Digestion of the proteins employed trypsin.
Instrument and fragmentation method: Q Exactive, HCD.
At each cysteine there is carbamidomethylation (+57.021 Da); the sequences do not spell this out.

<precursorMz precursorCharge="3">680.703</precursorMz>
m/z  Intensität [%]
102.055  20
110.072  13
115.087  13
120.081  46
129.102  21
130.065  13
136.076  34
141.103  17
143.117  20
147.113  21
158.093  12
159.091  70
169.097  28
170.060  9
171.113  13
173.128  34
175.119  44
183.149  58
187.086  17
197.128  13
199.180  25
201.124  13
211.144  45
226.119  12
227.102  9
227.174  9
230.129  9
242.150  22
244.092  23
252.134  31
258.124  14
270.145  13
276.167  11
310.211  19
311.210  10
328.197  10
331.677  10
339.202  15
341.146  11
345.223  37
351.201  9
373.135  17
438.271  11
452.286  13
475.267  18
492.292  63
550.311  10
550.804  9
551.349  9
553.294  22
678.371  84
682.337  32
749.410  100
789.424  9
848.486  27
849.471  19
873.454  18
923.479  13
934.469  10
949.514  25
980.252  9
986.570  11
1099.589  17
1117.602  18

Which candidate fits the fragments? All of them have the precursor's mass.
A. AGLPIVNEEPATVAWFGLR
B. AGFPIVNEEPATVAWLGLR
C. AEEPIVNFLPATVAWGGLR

Option A. Looking at matched b and y ions, we get 14 for A, 3 for B and 2 for C.

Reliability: 99%
Interpreted peaks: immonium E 102.06 | immonium F 120.08 | internal PA-CO 141.10 | internal GL-CO 143.12 | y1-NH3 158.09 | immonium W 159.09 | internal PA 169.10 | internal GL 171.11 | internal TV-CO 173.13 | y1 175.12 | internal LP-CO 183.15 | internal TV 201.12 | internal LP 211.14 | internal EP 227.10 | internal AW-CO 230.13 | b3 242.15 | internal NE 244.09 | internal PAT-H2O 252.13 | internal AW 258.12 | internal PAT 270.15 | internal PIV 310.21 | y3-NH3 328.20 | b4 339.20 | y3 345.22 | internal NEE 373.14 | b5 452.29 | y8^2 475.27 | y4 492.29 | y10-H2O^2 550.31 | y10-NH3^2 550.80 | b6 551.35 | internal PIVNE 553.29 | y5 678.37 | internal PIVNEE 682.34 | y6 749.41 | y7 848.49 | b9 923.48 | y8 949.51 | y10-H2O 1099.59 | y10 1117.60